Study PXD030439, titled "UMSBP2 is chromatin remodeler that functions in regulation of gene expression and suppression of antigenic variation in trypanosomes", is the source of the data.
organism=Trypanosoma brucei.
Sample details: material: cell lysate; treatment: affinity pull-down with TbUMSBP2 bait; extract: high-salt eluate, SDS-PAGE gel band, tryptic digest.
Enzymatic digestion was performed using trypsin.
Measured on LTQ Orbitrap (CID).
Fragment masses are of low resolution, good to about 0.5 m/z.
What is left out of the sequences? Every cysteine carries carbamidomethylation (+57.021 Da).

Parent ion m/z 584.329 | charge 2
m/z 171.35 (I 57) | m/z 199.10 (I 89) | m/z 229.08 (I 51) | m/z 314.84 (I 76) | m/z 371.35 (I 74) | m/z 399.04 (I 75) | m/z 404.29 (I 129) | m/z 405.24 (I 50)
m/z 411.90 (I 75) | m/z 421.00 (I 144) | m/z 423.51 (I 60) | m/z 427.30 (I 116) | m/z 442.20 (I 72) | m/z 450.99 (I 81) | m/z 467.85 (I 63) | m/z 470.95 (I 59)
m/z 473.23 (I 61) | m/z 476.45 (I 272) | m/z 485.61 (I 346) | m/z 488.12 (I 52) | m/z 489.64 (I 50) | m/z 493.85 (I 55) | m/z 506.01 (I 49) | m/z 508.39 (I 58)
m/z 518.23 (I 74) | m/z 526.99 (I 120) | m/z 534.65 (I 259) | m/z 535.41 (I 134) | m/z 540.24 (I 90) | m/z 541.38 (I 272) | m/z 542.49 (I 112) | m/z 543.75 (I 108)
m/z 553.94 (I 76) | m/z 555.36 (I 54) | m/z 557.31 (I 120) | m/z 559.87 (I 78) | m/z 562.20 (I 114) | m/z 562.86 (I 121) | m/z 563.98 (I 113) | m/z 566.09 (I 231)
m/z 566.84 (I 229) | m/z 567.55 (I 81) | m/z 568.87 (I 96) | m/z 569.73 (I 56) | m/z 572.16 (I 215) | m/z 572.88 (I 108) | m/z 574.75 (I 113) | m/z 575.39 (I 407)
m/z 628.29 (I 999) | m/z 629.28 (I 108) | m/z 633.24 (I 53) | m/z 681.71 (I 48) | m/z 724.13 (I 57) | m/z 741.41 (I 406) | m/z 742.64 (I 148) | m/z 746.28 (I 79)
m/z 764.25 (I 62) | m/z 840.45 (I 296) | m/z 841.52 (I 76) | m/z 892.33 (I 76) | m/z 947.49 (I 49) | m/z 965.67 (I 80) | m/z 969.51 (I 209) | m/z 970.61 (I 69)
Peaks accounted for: 404.29: y3 +QTR, 541.38: y4 +H, 628.29: y5 +S, 314.84: y5^2, 741.41: y6 +L, 371.35: y6^2, 840.45: y7 +V, 421.00: y7^2, 969.51: y8 +E, 485.61: y8^2, 199.10: b2 +VV, 427.30: b4 +EV, 540.24: b5 +L, 476.45: y8-H2O^2, 575.39: p-H2O^2, 542.49: y4 13C, 629.28: y5 13C, 841.52: y7 13C, 970.61: y8 13C
Possible identities:
#1 VVEVLSHQTR: high, 99%
Elemental formula: C50H86N16O16
Monoisotopic mass: 1166.6408 Da
Share of listed intensity explained: 51%
Backbone bonds with an ion: 6 of 9
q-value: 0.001
Protein: RNA-editing substrate-binding complex 6 protein domain-containing protein (Tb06.4M18.600, Q584T3)
Protein positions: 766-775
Organism: Trypanosoma brucei
Order not shown by the fragments: Q8-R10